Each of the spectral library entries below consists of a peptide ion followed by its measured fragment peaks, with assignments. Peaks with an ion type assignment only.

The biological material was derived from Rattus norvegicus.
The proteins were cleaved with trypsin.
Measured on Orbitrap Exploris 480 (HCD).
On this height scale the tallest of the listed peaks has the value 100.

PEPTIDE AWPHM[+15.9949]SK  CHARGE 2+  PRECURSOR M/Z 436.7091
110.072 17 imm. H
129.103 18 y1-H2O
159.092 10 imm. W
207.123 5 internal PH-CO
230.129 58 a2
235.120 14 internal PH
258.124 38 b2
259.623 7 y4++
276.150 6 y5-CH4SO++
308.149 57 y5++
317.183 9 y3-CH4SO
381.180 22 y3
382.155 5 internal PHM[+15.9949]
454.240 4 y4-CH4SO
518.236 22 y4
551.292 48 y5-CH4SO
597.279 5 y5-H2O
615.292 100 y5
Assignment confidence: strong, 90%

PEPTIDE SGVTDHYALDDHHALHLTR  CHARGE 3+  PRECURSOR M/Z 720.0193
110.071 41 imm. H
136.076 100 imm. Y
175.119 15 y1
244.128 8 b3
327.170 8 b4-H2O
424.248 38 y7++
492.778 37 y8++
526.310 17 y4
550.291 22 y9++
569.265 6 a6
597.260 14 b6
638.976 20 y16+++
639.395 13 y5
656.283 7 b12++
691.007 8 y18+++
699.865 16 y12++
710.436 39 y6
714.015 27 parent-H2O+++
724.811 8 b13++
725.312 11 b13++ isotope
760.331 18 b7
781.397 19 y13++
847.487 21 y7
849.924 16 y14++
907.433 12 y15++
957.965 18 y16++
1059.469 9 b10
1174.501 26 b11
1311.558 14 b12
Assignment confidence: very strong, 99%

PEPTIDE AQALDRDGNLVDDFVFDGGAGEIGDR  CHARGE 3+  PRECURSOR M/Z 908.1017
120.081 41 imm. F
175.119 14 y1
183.076 5 b2-NH3
200.103 17 b2
228.135 9 internal NL
263.105 4 internal DF
271.141 10 b3
330.131 6 internal VDD
347.168 12 y3
378.129 7 internal DDF
460.252 10 y4
471.225 6 b9++
477.196 5 internal VDDF
527.769 13 b10++
577.306 7 b11++
589.295 4 y5
646.316 22 y6
692.329 34 b13++
717.352 10 y7
752.368 9 b7-H2O
765.865 8 b14++
770.371 5 b7
774.374 14 y8
831.395 53 y9
941.446 11 b9
946.421 46 y10
1054.529 21 b10
1093.493 100 y11
1153.597 16 b11
1192.563 25 y12
1262.080 5 y24++
1268.630 5 b12
1339.619 5 y13
1383.652 18 b13
1454.670 4 y14
1530.706 12 b14
1569.667 8 y15
1629.793 9 b15
Assignment confidence: very strong, 99%

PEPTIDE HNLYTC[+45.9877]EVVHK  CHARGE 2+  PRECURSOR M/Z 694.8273
110.071 100 imm. H
129.102 12 y1-H2O
130.086 6 y1-NH3
136.075 4 imm. Y
147.113 14 y1
200.139 3 internal NL-CO
224.113 3 a2
228.134 2 internal NL
235.082 6 b2-NH3
237.133 4 internal VH
252.109 34 b2
266.161 11 y2-H2O
284.172 27 y2
347.182 10 b3-H2O
365.193 11 b3
383.241 7 y3
482.306 2 y4
528.257 5 b4
621.774 6 b10++
626.294 2 y10++
629.300 2 b5
685.817 16 parent-H2O++
686.314 19 parent-NH3++
760.343 3 y6
861.391 9 y7
907.342 7 b7
978.421 3 a8
989.395 2 b8-NH3
1006.417 15 b8
1024.459 16 y8
1077.485 2 a9
1078.480 2 a9 isotope
1088.454 3 b9-NH3
1105.478 17 b9
1119.523 2 y9-H2O
1137.544 19 y9
1233.561 3 y10-H2O
1234.560 4 y10-NH3
1251.585 18 y10
Assignment confidence: very strong, 99%